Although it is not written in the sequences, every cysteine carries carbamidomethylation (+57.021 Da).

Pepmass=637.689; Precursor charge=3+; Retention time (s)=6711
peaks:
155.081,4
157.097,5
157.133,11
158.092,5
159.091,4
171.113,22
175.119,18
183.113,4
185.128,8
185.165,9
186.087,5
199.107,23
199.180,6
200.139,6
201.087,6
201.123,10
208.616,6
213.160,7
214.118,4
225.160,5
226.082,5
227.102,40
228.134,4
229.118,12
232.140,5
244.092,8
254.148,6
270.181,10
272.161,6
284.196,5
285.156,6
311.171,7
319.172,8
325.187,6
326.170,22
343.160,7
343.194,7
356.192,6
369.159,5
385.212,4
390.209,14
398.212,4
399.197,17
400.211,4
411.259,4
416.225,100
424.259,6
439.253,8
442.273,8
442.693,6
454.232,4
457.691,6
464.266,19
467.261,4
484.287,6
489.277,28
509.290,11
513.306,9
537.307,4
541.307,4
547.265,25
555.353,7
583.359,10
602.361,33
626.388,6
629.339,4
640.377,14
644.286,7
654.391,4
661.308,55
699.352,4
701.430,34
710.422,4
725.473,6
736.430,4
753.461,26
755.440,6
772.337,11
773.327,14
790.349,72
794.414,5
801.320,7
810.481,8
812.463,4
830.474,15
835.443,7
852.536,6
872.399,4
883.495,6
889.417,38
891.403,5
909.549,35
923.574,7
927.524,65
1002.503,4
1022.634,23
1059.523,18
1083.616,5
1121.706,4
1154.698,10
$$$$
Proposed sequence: AKANVVGLVGLVENMPSGR, 0.99
PTMs: none
Calculated monoisotopic mass: 1910.0408 Da
Explained intensity: 52%
Bonds covered: 15 of 18
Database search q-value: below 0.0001
Organism: Ruegeria pomeroyi
Measured neutral mass: 1910.045 Da
Residues the ladder does not order: A1-K2, A3-V5
Fragment ions:
416.225,y(4)
790.349,y(7)
661.308,y(6)
889.417,y(8)
909.549,b(10)
753.461,b(8)
547.265,y(5)
1022.634,b(11)
175.119,y(1)
1059.523,y(10)
399.197,y(4)-17
773.327,y(7)-17
640.377,b(7)
229.118,internal VE
772.337,y(7)-18
270.181,internal VGL
201.123,internal VE-28
583.359,b(6)
185.165,internal LV-28
244.092,internal EN
319.172,y(3)
644.286,y(6)-17
213.160,internal LV
343.160,internal VEN
254.148,b(3)-17
852.536,b(9)
484.287,b(5)
208.616,y(4)^2
285.156,internal ANV
200.139,b(2)
157.097,internal VG
226.082,internal EN-18
186.087,internal AN
158.092,y(1)-17
232.140,y(2)
872.399,y(8)-17
1002.503,y(9)
398.212,y(4)-18
183.113,b(2)-17
736.430,b(8)-17
1121.706,b(12)
214.118,internal NV
467.261,b(5)-17
Likely also present: AVISALAEAGVPEVIVTNR (3+), giving b(2) 171.113, b(3) 284.196, y(3) 390.209, y(4) 489.277, b(6) 555.353, y(5) 602.361, b(7) 626.388, y(6) 701.430, y(7) 830.474, y(8) 927.524, y(10) 1083.616

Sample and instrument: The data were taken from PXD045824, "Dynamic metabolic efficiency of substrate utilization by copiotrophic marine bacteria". Species listed for the study: Alteromonas macleodii and Ruegeria pomeroyi DSS-3. Conditions of this sample: strain: DSS-3; material: cells; medium: acetate. Protease used: trypsin. The peptides were measured on Orbitrap Fusion.